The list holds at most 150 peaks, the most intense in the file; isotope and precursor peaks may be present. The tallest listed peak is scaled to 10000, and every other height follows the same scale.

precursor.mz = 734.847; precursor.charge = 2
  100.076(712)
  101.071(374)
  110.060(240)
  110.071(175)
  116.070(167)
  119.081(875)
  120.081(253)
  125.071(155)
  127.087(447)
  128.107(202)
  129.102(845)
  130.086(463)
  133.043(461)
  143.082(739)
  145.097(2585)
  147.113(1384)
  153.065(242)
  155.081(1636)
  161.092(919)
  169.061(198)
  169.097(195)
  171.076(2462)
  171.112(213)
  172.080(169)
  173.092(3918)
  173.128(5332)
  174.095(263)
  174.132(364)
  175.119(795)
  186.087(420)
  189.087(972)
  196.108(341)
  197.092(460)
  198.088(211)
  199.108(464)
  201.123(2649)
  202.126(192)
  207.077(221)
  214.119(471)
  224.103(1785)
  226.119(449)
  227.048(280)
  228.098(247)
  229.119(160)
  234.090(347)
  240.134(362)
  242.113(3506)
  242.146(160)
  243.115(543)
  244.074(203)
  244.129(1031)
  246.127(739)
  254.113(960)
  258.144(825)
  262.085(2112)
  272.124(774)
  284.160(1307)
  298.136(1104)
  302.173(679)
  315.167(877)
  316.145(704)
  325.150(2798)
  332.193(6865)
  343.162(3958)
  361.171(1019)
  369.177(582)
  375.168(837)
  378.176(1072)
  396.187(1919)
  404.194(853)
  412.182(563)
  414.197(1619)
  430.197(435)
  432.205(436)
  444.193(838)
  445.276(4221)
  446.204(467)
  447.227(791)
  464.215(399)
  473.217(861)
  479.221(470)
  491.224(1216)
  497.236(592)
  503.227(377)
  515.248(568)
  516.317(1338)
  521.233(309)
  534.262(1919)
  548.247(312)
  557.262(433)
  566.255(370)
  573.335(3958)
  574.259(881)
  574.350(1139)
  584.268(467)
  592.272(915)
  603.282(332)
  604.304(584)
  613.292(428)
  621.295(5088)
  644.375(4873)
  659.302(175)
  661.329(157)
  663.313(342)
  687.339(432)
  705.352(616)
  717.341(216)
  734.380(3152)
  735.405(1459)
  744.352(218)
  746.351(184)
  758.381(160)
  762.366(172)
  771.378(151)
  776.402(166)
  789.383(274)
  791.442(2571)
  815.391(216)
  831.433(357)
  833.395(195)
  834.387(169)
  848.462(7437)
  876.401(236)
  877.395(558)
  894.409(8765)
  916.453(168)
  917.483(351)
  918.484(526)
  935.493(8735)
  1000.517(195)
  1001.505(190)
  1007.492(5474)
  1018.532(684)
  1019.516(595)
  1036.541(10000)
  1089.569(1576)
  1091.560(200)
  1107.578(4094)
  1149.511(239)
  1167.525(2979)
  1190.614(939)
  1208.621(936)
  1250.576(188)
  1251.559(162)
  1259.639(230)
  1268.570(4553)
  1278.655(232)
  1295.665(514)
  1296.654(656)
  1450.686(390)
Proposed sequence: TVTC[+57.0215]LC[+57.0215]LSSSGQR
Est. probability: 99%
Modifications: carbamidomethylation on C4 and carbamidomethylation on C6 | Chemical formula: C57H101N19O22S2 | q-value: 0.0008 | Residues whose order the peaks leave open: T1-V2, C6-L7, S10-Q12
Explained peaks:
y1+ +R	175.119
y4+ +SGQ	447.227
y5+ +S	534.262
y6+ +S	621.295
y8+ +C[+57.0215]L	894.409
y9+ +L	1007.492
y10+ +C[+57.0215]	1167.525
y10++	584.268
y11+ +T	1268.570
b2+ +TV	201.123
b3+ +T	302.173
y6-H2O+	603.282
y8-H2O+	876.401
y10-H2O+	1149.511
b3-H2O+	284.160
b4-H2O+	444.193
a2+	173.128
internal-TC[+57.0215]L	375.168
Imm-Q	101.071
Imm-C(cam)	133.043
a2+ M+1	174.132
b2+ M+1	202.126

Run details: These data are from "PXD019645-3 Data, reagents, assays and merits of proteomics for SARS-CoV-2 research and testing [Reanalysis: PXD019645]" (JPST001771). Conditions of this sample: material: cells. The peptides result from digestion with trypsin. Acquisition instrument: Orbitrap Fusion Lumos.